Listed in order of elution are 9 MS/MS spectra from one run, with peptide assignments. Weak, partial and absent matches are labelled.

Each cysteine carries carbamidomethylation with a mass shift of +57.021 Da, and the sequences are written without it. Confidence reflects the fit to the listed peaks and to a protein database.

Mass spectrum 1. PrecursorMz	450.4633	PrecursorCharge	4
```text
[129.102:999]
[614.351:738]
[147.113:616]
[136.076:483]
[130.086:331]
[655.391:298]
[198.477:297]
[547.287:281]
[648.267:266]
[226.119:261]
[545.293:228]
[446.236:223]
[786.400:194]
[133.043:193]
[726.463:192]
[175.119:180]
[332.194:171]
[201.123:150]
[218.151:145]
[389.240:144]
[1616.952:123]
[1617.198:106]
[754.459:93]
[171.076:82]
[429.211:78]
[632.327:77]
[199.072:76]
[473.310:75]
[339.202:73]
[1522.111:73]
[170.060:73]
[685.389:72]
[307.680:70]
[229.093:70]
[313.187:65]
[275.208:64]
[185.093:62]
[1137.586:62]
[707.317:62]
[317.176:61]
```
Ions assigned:
m/z 147.113: y1 +K
m/z 218.151: y2 +A
m/z 332.194: y3 +N
m/z 446.236: y4 +N
m/z 547.287: y5 +T
m/z 707.317: y6 +C
m/z 129.102: y1-18
m/z 130.086: y1-17
m/z 201.123: y2-17
m/z 429.211: y4-17
m/z 133.043: immonium C(cam)
Leading candidate: KFDEKEDISCTNNAK
Match probability: 0.90
Precursor mass error: +2.1 ppm

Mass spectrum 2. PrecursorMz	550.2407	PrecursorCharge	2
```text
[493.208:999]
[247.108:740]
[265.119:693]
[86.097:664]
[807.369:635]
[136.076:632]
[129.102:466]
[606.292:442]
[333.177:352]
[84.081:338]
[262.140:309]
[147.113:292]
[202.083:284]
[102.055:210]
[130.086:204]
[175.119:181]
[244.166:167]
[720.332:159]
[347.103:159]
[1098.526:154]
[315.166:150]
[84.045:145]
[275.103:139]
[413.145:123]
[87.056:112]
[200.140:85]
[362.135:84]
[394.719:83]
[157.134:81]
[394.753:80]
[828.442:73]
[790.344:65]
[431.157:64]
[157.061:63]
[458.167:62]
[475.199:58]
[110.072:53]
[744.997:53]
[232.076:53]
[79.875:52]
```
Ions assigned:
m/z 147.113: y1 +K
m/z 262.140: y2 +D
m/z 333.177: y3 +A
m/z 493.208: y4 +C
m/z 247.108: y4^2
m/z 606.292: y5 +I
m/z 720.332: y6 +N
m/z 807.369: y7 +S
m/z 129.102: y1-18
m/z 130.086: y1-17
m/z 315.166: y3-18
m/z 475.199: y4-18
m/z 790.344: y7-17
m/z 275.103: b2-18
m/z 362.135: b3-18
m/z 102.055: a1
m/z 265.119: a2
m/z 202.083: int SN
m/z 232.076: int CA
m/z 347.103: int CAD
m/z 84.045: immonium E-18
m/z 84.081: immonium K-17
m/z 86.097: immonium L/I
m/z 87.056: immonium N
m/z 136.076: immonium Y
Leading candidate: EYSNICADK
Match probability: 0.99
Precursor mass error: +1.5 ppm

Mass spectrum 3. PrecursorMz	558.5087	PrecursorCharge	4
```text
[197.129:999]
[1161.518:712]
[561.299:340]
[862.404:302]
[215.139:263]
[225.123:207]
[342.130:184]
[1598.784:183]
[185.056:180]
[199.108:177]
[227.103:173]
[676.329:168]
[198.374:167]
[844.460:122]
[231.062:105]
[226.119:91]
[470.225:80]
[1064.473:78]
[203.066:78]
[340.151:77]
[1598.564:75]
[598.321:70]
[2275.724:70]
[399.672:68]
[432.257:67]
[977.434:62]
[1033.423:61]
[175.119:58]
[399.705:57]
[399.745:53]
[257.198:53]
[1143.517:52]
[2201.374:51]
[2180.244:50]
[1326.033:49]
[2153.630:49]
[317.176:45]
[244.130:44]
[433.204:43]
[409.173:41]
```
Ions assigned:
m/z 432.257: y3 +REK
m/z 561.299: y4 +E
m/z 676.329: y5 +D
m/z 862.404: y6 +W
m/z 977.434: y7 +D
m/z 1064.473: y8 +S
m/z 1161.518: y9 +P
m/z 1143.517: y9-18
m/z 225.123: b2-18
m/z 340.151: b3-18
m/z 215.139: a2
m/z 185.056: int SD-18
m/z 199.108: int PE-28
m/z 203.066: int SD
m/z 227.103: int PE
m/z 231.062: int DD
m/z 244.130: int DK
m/z 257.198: int KK
m/z 342.130: int DPE
m/z 470.225: int PEDK
m/z 598.321: int PEDKK
Leading candidate: EIDDPEDKKPSDWDEREK
Match probability: 0.90
Precursor mass error: +1.4 ppm

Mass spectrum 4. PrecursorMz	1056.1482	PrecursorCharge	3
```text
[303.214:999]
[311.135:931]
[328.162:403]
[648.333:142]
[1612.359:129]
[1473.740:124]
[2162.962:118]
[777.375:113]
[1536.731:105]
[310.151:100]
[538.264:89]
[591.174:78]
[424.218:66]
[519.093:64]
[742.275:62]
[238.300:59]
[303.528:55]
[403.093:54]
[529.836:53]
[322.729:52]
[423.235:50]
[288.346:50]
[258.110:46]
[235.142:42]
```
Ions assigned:
m/z 303.214: y2 +KR
m/z 648.333: y5 +ETD
m/z 777.375: y6 +E
m/z 1536.731: y12
m/z 328.162: b3 +QAQ
m/z 310.151: b3-18
m/z 311.135: b3-17
m/z 423.235: b4-18
m/z 424.218: b4-17
m/z 538.264: b5-18
m/z 258.110: int QE
Leading candidate: QAQIDCDEAQETLQEQM(+15.99)NKLEETDKR
Match probability: 0.60

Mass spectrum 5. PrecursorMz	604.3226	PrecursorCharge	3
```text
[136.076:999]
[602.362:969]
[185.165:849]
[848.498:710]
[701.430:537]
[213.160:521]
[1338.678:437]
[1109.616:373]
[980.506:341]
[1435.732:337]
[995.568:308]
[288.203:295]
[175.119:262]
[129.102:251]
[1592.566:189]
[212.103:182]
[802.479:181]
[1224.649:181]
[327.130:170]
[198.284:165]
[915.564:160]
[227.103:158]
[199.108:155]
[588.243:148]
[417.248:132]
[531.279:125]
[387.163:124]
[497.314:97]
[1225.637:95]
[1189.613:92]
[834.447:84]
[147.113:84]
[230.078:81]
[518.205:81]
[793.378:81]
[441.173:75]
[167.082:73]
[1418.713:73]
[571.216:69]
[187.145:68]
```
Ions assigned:
m/z 175.119: y1 +R
m/z 288.203: y2 +L
m/z 417.248: y3 +E
m/z 602.362: y5 +GK
m/z 701.430: y6 +V
m/z 848.498: y7 +F
m/z 995.568: y8 +F
m/z 1109.616: y9 +N
m/z 1338.678: y11 +ND
m/z 1435.732: y12 +P
m/z 213.160: b2 +VL
m/z 1418.713: y12-17
m/z 185.165: a2
m/z 212.103: int PN
m/z 230.078: int ND
m/z 327.130: int PND
m/z 441.173: int PNDN
m/z 588.243: int PNDNF
m/z 136.076: immonium Y
Leading candidate: VLYPNDNFFVGKELR
Match probability: 0.99
Precursor mass error: +2.5 ppm

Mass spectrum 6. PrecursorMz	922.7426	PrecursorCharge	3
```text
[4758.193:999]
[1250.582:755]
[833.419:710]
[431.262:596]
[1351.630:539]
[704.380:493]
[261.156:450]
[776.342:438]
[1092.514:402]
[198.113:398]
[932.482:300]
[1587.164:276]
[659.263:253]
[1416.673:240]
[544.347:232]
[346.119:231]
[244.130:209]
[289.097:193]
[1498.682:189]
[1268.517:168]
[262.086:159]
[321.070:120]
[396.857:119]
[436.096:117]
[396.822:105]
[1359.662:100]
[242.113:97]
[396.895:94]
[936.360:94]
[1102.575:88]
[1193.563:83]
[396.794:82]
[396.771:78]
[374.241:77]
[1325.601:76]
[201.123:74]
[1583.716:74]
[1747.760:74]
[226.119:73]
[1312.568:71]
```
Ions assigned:
m/z 261.156: y2 +NK
m/z 374.241: y3 +I
m/z 431.262: y4 +G
m/z 544.347: y5 +L
m/z 704.380: y6 +C
m/z 833.419: y7 +E
m/z 932.482: y8 +V
m/z 1092.514: y9 +C
m/z 1193.563: y10 +T
m/z 1250.582: y11 +G
m/z 1351.630: y12 +T
m/z 1498.682: y13 +F
m/z 321.070: b2 +CC
m/z 436.096: b3 +D
m/z 776.342: b6 +KLV
m/z 936.360: b7 +C
m/z 1268.517: b10 +QGF
m/z 244.130: y2-17
m/z 659.263: b5-18
m/z 262.086: int TC
m/z 289.097: int CQ
m/z 346.119: int CQG
Leading candidate: CCDKLVCQGFFTGTCVECLGINK
Match probability: 0.99
Precursor mass error: -1.6 ppm

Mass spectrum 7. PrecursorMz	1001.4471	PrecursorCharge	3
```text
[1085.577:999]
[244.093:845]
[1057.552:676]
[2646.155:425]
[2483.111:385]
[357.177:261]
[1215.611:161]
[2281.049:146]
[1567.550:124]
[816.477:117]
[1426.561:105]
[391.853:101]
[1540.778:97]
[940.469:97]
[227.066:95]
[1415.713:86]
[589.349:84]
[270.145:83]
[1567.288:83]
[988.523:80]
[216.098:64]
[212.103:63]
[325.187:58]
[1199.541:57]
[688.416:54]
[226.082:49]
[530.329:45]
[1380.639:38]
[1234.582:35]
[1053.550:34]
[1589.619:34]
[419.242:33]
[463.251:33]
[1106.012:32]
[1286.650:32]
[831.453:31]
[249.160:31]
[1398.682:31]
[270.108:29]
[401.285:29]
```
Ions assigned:
m/z 401.285: y3 +LLR
m/z 530.329: y4 +E
m/z 831.453: y7 +TAE
m/z 1057.552: y9 +PE
m/z 1415.713: y12 +SRD
m/z 2281.049: y19
m/z 2483.111: y21 +SD
m/z 2646.155: y22 +Y
m/z 244.093: b2 +DQ
m/z 357.177: b3 +L
m/z 1398.682: y12-17
m/z 226.082: b2-18
m/z 227.066: b2-17
m/z 216.098: a2
Leading candidate: DQLYSDAMQYAWDSRDPETAEELLR
Match probability: 0.90
Precursor mass error: -6.8 ppm
Further peaks fit a co-eluting peptide: STVTGIEM(+15.99)FHQLLDQAEPGDQVGILMR, 3+, precursor 1001.16. Ions: y3 419.242, y5 589.349, y6 688.416, y7 816.477, y9 988.523, y10 1085.577

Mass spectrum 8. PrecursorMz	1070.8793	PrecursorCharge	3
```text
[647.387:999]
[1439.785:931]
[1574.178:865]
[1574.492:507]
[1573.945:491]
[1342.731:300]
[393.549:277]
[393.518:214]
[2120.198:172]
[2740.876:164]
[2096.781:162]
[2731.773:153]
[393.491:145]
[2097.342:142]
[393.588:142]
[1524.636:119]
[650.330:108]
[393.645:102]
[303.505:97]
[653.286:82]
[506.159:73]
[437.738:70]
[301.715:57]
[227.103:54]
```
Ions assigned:
m/z 647.387: y5
m/z 1342.731: y11
m/z 1439.785: y12 +P
Leading candidate: LVGDPNLEFVEMPAMQPPEIQIDPYLVR
Match probability: 0.60

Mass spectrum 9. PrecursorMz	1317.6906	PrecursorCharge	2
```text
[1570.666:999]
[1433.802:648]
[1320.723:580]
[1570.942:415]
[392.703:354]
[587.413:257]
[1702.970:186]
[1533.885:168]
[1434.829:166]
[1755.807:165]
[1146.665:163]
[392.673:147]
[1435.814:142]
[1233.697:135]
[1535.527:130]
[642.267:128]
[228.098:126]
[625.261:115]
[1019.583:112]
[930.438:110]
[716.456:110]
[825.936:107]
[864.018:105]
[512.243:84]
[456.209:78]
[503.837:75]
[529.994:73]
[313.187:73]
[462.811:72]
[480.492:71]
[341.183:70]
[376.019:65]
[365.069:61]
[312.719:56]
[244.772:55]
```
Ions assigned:
m/z 587.413: y5
m/z 716.456: y6 +E
m/z 1146.665: y10
m/z 1233.697: y11 +S
m/z 1320.723: y12 +S
m/z 1433.802: y13 +I
m/z 1702.970: y16 +GLV
m/z 228.098: b3-18
m/z 341.183: b4-18
m/z 456.209: b5-17
m/z 512.243: b6-18
m/z 642.267: b7-17
Leading candidate: SGTINGEDASGLVISSTESLETLLIK
Match probability: 0.90
Precursor mass error: +0.7 ppm

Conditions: The sample was sourced from Schistosoma mansoni. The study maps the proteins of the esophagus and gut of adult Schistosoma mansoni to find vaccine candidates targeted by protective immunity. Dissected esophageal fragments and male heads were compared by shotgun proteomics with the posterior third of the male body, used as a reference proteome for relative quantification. Sample conditions: material: esophageal fragment; time: adult, 45 days after mouse infection. Digested with trypsin.